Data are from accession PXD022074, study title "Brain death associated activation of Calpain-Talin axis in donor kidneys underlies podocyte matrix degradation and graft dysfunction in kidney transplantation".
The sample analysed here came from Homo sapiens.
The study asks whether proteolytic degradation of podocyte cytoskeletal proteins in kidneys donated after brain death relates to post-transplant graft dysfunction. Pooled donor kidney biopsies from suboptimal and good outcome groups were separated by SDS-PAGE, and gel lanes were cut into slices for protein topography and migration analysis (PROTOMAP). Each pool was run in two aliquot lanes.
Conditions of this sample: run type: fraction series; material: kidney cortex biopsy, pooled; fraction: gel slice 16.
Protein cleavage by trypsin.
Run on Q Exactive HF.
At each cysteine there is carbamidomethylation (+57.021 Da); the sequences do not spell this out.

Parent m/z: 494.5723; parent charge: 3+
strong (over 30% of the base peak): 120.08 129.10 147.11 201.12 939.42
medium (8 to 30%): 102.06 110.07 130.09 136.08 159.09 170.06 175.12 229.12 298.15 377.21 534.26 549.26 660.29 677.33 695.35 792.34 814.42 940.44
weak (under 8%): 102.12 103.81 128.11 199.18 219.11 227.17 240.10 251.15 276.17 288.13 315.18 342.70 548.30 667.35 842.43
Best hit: VEWKFDQGDTTR
Confidence: 99%
Theoretical neutral mass: 1480.6947 Da
Mass error: +0.3 ppm
Explained intensity: 47%
Backbone bonds with an ion: 9 of 11
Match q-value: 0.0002
Measured neutral mass: 1480.695 Da
Fragment matches:
| m/z | ion |
|---|---|
| 175.12 | y1 |
| 276.17 | y2 |
| 377.21 | y3 |
| 549.26 | y5 |
| 677.33 | y6 |
| 792.34 | y7 |
| 939.42 | y8 |
| 534.26 | y9++ |
| 229.12 | b2 |
| 660.29 | y6-NH3 |
| 201.12 | a2 |
| 315.18 | internal-WK |
| 102.06 | imm(E) |
| 120.08 | imm(F) |
| 159.09 | imm(W) |